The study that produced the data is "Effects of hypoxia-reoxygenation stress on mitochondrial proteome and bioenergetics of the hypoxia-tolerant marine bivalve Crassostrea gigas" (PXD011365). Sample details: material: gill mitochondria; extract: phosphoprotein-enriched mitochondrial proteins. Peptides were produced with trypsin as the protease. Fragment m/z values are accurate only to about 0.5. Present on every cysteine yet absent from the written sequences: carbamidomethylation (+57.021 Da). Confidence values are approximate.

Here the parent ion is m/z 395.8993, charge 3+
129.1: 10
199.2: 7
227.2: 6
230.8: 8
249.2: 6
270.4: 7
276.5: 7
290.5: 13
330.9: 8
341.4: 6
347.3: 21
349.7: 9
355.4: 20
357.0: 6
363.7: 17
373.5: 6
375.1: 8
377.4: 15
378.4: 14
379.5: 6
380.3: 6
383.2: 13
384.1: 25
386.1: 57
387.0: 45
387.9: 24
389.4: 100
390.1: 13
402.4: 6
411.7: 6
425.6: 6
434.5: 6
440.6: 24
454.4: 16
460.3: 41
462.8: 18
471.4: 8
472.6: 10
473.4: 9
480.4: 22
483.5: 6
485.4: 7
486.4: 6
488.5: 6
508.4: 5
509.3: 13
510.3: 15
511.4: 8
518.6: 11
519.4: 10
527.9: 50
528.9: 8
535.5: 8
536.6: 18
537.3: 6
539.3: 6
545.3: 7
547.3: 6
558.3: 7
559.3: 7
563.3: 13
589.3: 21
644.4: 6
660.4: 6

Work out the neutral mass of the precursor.
It comes to 1184.676 Da, via (m/z − 1.00728) × 3.

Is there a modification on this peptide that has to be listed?
Nope.

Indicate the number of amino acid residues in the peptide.
A total of 11 residues.

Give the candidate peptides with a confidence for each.
LKVANAELAEK, 0.99

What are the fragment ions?
y1-H2O+ at 129.1, y6++ at 330.9, b3+ at 341.4, y3+ at 347.3, b7++ at 363.7, prec-H2O+++ at 390.1, y4+ at 460.3, y10-H2O++ at 527.9, y5+ at 589.3, y6+ at 660.4

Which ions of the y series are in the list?
y3, y4, y5 and y6.

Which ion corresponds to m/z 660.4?
You are looking at y6+ at m/z 660.4, which corresponds to the last 6 residues (AELAEK), charge 1+.

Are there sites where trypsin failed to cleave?
1, on the C-terminal side of K2.